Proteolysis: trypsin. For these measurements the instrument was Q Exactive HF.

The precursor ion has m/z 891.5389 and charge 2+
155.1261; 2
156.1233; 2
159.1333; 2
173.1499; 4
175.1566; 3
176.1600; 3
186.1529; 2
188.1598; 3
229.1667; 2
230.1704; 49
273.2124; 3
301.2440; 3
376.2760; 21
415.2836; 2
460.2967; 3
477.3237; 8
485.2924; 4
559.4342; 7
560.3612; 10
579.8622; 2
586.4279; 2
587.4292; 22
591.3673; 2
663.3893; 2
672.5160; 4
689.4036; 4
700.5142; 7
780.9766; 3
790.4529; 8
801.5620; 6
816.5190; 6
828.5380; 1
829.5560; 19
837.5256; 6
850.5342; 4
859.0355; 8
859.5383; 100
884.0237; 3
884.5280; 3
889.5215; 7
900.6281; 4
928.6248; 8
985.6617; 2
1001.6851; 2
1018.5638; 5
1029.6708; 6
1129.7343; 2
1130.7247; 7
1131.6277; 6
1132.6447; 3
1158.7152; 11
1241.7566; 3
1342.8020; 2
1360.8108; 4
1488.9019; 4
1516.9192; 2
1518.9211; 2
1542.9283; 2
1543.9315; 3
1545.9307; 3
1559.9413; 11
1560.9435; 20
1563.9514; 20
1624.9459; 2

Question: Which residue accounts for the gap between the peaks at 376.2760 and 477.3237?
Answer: The spacing comes out at 101.0477. That corresponds to threonine (T), residue mass 101.0477.

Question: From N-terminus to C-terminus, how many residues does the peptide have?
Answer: 9 residues in total.

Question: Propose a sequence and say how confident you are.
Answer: (tmt)-K(tmt)LEVTEM(ox)TK(tmt)
Confidence in the match: firm, 99%

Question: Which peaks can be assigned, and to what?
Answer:
376.28 y1 +K(tmt)
477.32 y2 +T
587.43 b1 +(tmt)-K(tmt)
700.51 b2 +L
829.56 b3 +E
928.62 b4 +V
1029.67 b5 +T
1158.72 b6 +E
579.86 b6^2
460.30 y2-NH3
560.36 y3-CH4SO
689.40 y4-CH4SO
790.45 y5-CH4SO
889.52 y6-CH4SO
1018.56 y7-CH4SO
1241.76 b7-CH4SO
1342.80 b8-CH4SO
559.43 a1
672.52 a2
801.56 a3
900.63 a4
1130.72 a6
859.54 parent-CH4SO^2
230.17 cleaved tag

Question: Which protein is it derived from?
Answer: Titin (Ttn, A2ASS6), residues 20593 to 20601.

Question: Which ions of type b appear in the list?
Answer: b1, b2, b3, b4, b5 and b6.